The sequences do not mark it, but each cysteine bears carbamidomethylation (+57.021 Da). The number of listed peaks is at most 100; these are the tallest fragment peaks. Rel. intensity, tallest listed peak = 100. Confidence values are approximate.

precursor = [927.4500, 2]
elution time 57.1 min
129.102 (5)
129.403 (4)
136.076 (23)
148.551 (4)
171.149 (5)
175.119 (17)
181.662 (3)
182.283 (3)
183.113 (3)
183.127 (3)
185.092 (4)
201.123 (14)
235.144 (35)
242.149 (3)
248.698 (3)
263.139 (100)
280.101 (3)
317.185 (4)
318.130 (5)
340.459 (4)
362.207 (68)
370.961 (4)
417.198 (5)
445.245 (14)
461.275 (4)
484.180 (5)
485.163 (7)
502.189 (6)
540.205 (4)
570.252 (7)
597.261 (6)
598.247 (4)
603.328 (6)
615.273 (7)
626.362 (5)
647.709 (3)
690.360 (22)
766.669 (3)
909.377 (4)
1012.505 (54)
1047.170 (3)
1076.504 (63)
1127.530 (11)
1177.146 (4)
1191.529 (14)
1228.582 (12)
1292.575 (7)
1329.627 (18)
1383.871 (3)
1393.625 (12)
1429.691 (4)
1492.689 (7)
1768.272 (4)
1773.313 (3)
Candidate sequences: {"VYVVTTDPSSDSPM[Oxidation]ALR": "99%"}
PTMs: oxidation on M14
Formula: C79H128N20O29S
Mass error: -1.2 ppm
Intensity explained: 79%
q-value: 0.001
Precursor neutral mass: 1852.885 Da
Order not shown by the fragments: V1-Y2, P8-D11, P13-L16
Peak identities: 263.139 = b2+; 362.207 = b3+; 1076.504 = y10+; 1012.505 = y10-CH4SO+; 235.144 = a2+; 136.076 = Imm-Y; 690.360 = y6+; 1329.627 = y13-CH4SO+; 175.119 = y1+; 201.123 = internal VT; 1191.529 = y11+; 1393.625 = y13+; 1228.582 = y12-CH4SO+; 1127.530 = y11-CH4SO+; 1292.575 = y12+; 1492.689 = y14+; 603.328 = y5+; 318.130 = internal TTD; 626.362 = y6-CH4SO+; 417.198 = internal VTTD; 185.092 = internal PS; 461.275 = b4+; 183.113 = internal VT-H2O

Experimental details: Enzyme: trypsin. The experiment used Q Exactive as its mass spectrometer.